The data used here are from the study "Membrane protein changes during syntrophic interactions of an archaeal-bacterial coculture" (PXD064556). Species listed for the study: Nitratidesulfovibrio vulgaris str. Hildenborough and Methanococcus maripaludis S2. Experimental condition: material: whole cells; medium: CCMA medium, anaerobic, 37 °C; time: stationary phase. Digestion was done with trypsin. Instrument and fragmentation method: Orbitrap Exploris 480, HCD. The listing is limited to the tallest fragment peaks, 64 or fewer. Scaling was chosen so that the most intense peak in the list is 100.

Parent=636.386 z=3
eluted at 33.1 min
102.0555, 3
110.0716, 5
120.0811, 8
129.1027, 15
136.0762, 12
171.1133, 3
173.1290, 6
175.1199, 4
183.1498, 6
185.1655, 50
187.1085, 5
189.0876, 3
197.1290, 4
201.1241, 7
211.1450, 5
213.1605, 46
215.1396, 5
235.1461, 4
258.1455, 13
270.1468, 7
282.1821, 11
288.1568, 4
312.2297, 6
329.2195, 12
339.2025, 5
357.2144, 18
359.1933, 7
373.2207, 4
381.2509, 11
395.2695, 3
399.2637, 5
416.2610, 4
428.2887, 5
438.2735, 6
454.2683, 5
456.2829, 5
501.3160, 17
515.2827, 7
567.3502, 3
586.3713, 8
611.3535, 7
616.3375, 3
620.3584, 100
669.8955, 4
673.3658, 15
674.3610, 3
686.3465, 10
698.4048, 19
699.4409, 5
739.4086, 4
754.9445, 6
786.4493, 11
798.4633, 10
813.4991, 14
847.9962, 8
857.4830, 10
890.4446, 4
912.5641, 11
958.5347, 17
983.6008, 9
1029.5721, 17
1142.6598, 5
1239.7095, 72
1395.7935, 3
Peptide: IVVSIGVPLATAIGDKPTR
Posterior probability: 99%
Other candidates: none
Backbone bonds with an ion: 16 of 18 | Protein match: NADP oxidoreductase, coenzyme F420-dependent (MMP1550, Q6LX04) | Residues: 95-113 | Protein's organism: Methanococcus maripaludis | Observed mass: 1906.136 Da
Assignments:
mz,ion
620.3584,y12++
1239.7095,y12
185.1655,a2
213.1605,b2
698.4048,y14++
357.2144,internal VSIG
1029.5721,y10
958.5347,y9
501.3160,y4
673.3658,y6
258.1455,internal SIG
786.4493,y7
282.1821,internal PLA
381.2509,b4-H2O
857.4830,y8
798.4633,y16++
847.9962,y17++
201.1241,internal SI
611.3535,y12-H2O++
312.2297,b3
754.9445,y15++
173.1290,internal SI-CO
183.1498,internal PL-CO
1142.6598,y11
211.1450,internal PL
187.1085,internal VS
399.2637,b4
454.2683,internal PLATA
669.8955,y13++
197.1290,internal VP
373.2207,y3
175.1199,y1
171.1133,internal IG
616.3375,y5
1395.7935,y14
567.3502,internal PLATAI